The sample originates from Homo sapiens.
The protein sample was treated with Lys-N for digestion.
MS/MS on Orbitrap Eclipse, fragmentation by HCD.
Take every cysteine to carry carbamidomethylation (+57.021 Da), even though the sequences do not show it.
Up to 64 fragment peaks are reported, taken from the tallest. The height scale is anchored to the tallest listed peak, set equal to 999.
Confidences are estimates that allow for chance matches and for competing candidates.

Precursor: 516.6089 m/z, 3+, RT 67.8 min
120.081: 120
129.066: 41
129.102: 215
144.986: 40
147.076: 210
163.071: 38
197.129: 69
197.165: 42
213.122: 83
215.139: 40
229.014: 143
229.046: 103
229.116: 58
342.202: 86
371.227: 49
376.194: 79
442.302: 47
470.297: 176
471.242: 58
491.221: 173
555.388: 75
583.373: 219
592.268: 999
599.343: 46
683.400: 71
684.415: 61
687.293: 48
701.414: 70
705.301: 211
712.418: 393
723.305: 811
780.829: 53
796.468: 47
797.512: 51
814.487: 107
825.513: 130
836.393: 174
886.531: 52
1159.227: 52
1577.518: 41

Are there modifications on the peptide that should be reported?
None.

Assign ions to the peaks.
- 163.071: y2
- 376.194: y4
- 491.221: y5
- 592.268: y6
- 723.305: y7
- 836.393: y8
- 371.227: b3
- 470.297: b4
- 712.418: b6
- 825.513: b7
- 705.301: y7-H2O
- 442.302: a4
- 797.512: a7
- 229.116: int. EV
- 342.202: int. IEV
- 471.242: int. EVIE

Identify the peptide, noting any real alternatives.
KIEVIEIMTDRGSG (prob. 99%)

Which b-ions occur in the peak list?
b3, b4, b6 and b7.

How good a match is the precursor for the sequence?
The m/z should be 516.6081 in theory, so the error is +1.5 ppm.

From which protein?
Heterogeneous nuclear ribonucleoprotein A1 (HNRNPA1, P09651), residues 130 to 143; number of other genes with the same peptide: 2.